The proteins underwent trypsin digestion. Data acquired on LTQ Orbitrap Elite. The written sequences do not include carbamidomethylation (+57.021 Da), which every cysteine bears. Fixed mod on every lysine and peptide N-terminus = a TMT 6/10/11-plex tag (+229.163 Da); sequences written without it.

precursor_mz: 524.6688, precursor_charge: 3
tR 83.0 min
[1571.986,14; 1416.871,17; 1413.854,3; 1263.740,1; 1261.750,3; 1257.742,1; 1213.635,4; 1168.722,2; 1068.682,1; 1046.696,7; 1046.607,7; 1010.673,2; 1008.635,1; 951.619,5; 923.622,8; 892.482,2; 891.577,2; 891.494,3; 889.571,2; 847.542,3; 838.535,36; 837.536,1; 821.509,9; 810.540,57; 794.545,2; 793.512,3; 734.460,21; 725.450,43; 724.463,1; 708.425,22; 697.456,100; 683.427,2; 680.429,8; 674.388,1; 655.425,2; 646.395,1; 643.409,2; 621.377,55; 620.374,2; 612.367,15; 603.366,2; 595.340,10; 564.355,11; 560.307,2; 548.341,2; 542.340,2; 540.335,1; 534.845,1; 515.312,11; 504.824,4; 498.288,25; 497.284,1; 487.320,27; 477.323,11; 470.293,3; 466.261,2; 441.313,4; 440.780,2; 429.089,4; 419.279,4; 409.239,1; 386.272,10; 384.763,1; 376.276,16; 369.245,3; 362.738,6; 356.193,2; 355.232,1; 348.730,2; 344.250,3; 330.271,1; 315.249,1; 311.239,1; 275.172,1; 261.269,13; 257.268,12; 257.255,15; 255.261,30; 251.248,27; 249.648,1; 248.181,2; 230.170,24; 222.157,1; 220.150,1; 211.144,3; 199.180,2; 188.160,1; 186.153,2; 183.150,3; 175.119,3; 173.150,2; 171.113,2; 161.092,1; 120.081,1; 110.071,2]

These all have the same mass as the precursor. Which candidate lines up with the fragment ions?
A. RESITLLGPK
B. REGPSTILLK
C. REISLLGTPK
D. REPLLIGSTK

Answer: D
How many b and y ions does each candidate match? 3 for A, 3 for B, 3 for C and 15 for D.

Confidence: very strong, 99%
Fragment matches: a4 at 697.456 | a5 at 810.540 | y4 at 621.377 | b4 at 725.450 | b5 at 838.535 | a2 at 487.320 | b2-NH3 at 498.288 | cleaved tag at 230.170 | b4-NH3 at 708.425 | y5 at 734.460 | y1 at 376.276 | b3 at 612.367 | precursor at 1571.986 | y2 at 477.323 | b2 at 515.312 | y3 at 564.355 | b1 at 386.272 | b3-NH3 at 595.340 | b5-NH3 at 821.509 | a6 at 923.622 | b6 at 951.619 | b7++ at 504.824 | y6 at 847.542 | int. PL-CO at 183.150 | int. PL at 211.144 | b8++ at 548.341 | y4-H2O at 603.366 | y9-H2O at 1168.722 | int. IG at 171.113 | b2-NH3++ at 249.648 | b7 at 1008.635